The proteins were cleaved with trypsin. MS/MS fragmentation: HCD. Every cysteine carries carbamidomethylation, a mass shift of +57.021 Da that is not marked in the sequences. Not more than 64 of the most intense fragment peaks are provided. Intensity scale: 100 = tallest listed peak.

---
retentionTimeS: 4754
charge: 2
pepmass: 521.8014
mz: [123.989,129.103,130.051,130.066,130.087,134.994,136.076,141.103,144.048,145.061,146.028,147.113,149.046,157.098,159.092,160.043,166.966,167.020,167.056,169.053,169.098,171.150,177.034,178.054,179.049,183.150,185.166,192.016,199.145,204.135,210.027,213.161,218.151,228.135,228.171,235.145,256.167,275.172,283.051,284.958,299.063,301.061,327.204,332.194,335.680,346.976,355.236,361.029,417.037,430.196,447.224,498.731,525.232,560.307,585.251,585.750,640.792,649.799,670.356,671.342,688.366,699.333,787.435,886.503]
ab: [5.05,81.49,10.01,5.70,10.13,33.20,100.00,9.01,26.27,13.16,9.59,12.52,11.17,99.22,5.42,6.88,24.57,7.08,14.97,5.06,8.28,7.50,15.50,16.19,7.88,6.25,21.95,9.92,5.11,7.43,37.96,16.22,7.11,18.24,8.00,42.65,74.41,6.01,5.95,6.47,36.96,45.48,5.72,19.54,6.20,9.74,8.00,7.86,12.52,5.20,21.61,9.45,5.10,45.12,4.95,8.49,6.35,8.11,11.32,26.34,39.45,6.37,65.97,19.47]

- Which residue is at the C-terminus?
  Lysine, written K.

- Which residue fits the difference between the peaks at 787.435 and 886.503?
  Spacing 99.068 -> valine (V), residue mass 99.068.

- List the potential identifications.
  * (+43.01)-LVVQIDNAK (prob. 0.99)

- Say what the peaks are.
  b1 (157.098), a1 (129.103), b2 (256.167), y7 (787.435), y5 (560.307), y6 (688.366), y6-NH3 (671.342), y4 (447.224), y3 (332.194), y8 (886.503), int. VQ (228.135), y1 (147.113), y6-H2O (670.356), y1-NH3 (130.087), a2 (228.171), b3 (355.236), int. VV-CO (171.150), y2 (218.151), y6-H2O++ (335.680), int. VVQ (327.204), y4-NH3 (430.196), int. VV (199.145)

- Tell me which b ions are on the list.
  b1, b2 and b3.

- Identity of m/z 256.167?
  The annotation at m/z 256.167 is b2, which stands for the first 2 residues (LV), charge 1+.

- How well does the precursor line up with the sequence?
  Expected m/z 521.7982; deviation +6.1 ppm.

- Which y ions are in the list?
  y1, y2, y3, y4, y5, y6, y7 and y8.